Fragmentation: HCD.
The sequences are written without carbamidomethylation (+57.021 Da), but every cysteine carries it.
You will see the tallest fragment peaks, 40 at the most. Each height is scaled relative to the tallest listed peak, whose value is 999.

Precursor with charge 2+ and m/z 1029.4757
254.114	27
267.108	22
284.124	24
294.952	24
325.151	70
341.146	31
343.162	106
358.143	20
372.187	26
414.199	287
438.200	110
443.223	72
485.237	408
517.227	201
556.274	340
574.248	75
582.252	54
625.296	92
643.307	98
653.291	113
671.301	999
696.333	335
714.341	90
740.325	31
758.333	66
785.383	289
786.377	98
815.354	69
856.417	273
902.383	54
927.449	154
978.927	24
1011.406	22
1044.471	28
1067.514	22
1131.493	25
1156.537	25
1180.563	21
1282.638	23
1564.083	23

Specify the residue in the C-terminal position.
A = alanine.

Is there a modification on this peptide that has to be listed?
Yes; acetylation on the N-terminus.

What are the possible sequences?
* (ac)-AASAAAASAAAASAASGSPGPGEGSA	0.99

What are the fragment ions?
| m/z | ion |
|---|---|
| 517.23 | y6+ |
| 574.25 | y7+ |
| 671.30 | y8+ |
| 758.33 | y9+ |
| 815.35 | y10+ |
| 902.38 | y11+ |
| 1044.47 | y13+ |
| 1131.49 | y14+ |
| 343.16 | b4+ |
| 414.20 | b5+ |
| 485.24 | b6+ |
| 556.27 | b7+ |
| 643.31 | b8+ |
| 714.34 | b9+ |
| 785.38 | b10+ |
| 856.42 | b11+ |
| 927.45 | b12+ |
| 653.29 | y8-H2O+ |
| 740.33 | y9-H2O+ |
| 254.11 | b3-H2O+ |
| 325.15 | b4-H2O+ |
| 625.30 | b8-H2O+ |
| 696.33 | b9-H2O+ |
| 1067.51 | b14-H2O+ |
| 284.12 | PGE internal |
| 341.15 | GPGE internal |
| 438.20 | PGPGE internal |

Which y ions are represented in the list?
y6, y7, y8, y9, y10, y11, y13 and y14.

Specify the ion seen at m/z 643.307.
You are looking at b8+ at m/z 643.307, which corresponds to the first 8 residues (AASAAAAS), charge 1+.

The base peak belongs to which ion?
m/z 671.301 is y8+: the last 8 residues (PGPGEGSA), charge 1+.